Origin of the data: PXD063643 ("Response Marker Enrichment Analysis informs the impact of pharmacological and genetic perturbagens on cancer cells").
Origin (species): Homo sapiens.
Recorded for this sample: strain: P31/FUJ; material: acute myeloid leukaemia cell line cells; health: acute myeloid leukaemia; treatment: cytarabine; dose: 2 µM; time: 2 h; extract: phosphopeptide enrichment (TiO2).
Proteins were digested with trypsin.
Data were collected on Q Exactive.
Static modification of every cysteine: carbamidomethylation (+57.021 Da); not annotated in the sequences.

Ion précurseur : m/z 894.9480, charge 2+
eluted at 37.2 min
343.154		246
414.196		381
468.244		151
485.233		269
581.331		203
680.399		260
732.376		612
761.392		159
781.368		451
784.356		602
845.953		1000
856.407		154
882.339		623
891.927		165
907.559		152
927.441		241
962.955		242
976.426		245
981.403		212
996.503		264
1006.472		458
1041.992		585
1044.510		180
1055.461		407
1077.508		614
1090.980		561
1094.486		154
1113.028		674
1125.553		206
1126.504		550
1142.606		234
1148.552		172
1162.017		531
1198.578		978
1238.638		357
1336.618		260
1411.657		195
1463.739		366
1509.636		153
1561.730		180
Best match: KVPQLEIVPNS[Phospho]AEER - highly likely
Modified residues: phosphorylation on S11 | Molecular formula: C74H126N21O28P | Monoisotopic mass: 1787.8819 Da | Precursor mass error: -0.2 ppm | Matched intensity: 42% | Cleavages seen: 5 of 14 | Protein: Alpha-S1-casein (CSN1S1, P02662) | Location: 120-134 | Taxon: Bos taurus | Measured neutral mass: 1787.881 Da | Specificity: one end was not made by the enzyme | Stretches of unproven order: K1-V2, P3-Q4, L5-E6, P9-R15
Peak annotations: 845.953 = p-H3PO4++, 882.339 = y7+, 732.376 = y13-H3PO4++, 784.356 = y7-H3PO4+, 781.368 = y13++, 1463.739 = y13-H3PO4+, 1238.638 = y11-H3PO4+, 996.503 = y9-H3PO4+, 1336.618 = y11+, 680.399 = int(PQLEIV), 981.403 = y8+, 1125.553 = y10-H3PO4+, 581.331 = int(PQLEI), 1561.730 = y13+, 1094.486 = y9+, 907.559 = b8+, 468.244 = int(PQLE)